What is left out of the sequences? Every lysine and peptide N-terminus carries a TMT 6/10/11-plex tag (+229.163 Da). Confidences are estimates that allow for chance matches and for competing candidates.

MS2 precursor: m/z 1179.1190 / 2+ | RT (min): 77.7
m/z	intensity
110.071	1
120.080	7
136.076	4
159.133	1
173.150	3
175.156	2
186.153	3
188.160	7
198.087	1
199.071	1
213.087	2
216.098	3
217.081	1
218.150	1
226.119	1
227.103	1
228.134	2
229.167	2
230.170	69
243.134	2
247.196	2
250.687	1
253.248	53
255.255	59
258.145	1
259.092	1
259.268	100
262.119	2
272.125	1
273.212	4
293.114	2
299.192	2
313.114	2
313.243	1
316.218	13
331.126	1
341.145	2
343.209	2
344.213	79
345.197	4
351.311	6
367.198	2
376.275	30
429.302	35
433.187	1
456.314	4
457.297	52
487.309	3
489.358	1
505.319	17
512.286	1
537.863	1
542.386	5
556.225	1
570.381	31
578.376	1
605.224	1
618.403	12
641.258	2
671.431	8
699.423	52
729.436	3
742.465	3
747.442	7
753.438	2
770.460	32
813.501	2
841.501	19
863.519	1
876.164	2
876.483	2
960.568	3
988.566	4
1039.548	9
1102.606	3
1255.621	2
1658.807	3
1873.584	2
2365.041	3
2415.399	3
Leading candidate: NILEAAFNTDYEEIEK - 99%
Modified residues: only the fixed ones
Precursor error: +1.3 ppm
Intensity explained: 65%
Bond coverage: 14 of 15
Measured neutral mass: 2356.223 Da
Stretches of unproven order: T9-D10
Fragment annotation: 344.21 [b1]; 230.17 [intact tag]; 699.42 [b4]; 457.30 [b2]; 429.30 [a2]; 770.46 [b5]; 570.38 [b3]; 376.28 [y1]; 841.50 [b6]; 505.32 [y2]; 316.22 [a1]; 618.40 [y3]; 1039.55 [y6]; 671.43 [a4]; 747.44 [y4]; 120.08 [imm F]; 542.39 [a3]; 988.57 [b7]; 136.08 [imm Y]; 742.47 [a5]; 1102.61 [b8]; 216.10 [internal NT]; 1658.81 [y12]; 729.44 [y4-H2O]; 487.31 [y2-H2O]; 960.57 [a7]; 813.50 [a6]; 293.11 [internal YE]; 876.48 [y5]; 243.13 [internal LE]; 1255.62 [y8]; 753.44 [b5-NH3]; 262.12 [internal FN]; 313.11 [internal NTD-H2O]; 331.13 [internal NTD]; 217.08 [internal TD]; 259.09 [internal EE]; 272.13 [internal EAA]; 199.07 [internal TD-H2O]; 198.09 [internal NT-H2O]

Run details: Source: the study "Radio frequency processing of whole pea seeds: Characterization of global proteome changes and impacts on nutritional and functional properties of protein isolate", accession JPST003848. Taxon: Lathyrus oleraceus subsp. oleraceus. Sample conditions: material: seed protein isolate. enzyme=trypsin. Acquisition was done on Q Exactive.